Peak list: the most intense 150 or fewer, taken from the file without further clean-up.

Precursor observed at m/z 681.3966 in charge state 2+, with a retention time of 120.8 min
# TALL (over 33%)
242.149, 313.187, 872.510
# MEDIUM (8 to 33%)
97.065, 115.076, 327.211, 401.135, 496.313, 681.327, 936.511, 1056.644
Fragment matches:
936.511	y8+
242.149	b2+
313.187	b3+
1056.644	y10-CH4SO+
496.313	internal PTIAL
Putative peptide: IQALPTIALFM[Oxidation]K
Reliability: fairly confident
Chemical formula: C64H108N14O16S
Calculated monoisotopic mass: 1360.7788 Da
Bonds covered: 3 of 11
Protein: Thioredoxin y (TRXy, Q84XS2)
Residues: 108-119
Protein's organism: Chlamydomonas reinhardtii

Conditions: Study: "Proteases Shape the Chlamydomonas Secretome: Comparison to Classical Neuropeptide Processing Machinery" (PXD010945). This sample is of Chlamydomonas reinhardtii origin. Experimental condition: material: soluble secretome of mating gametes; extract: SDS-PAGE gel slice, tryptic digest. Protease used: trypsin. MS instrument: Orbitrap Fusion.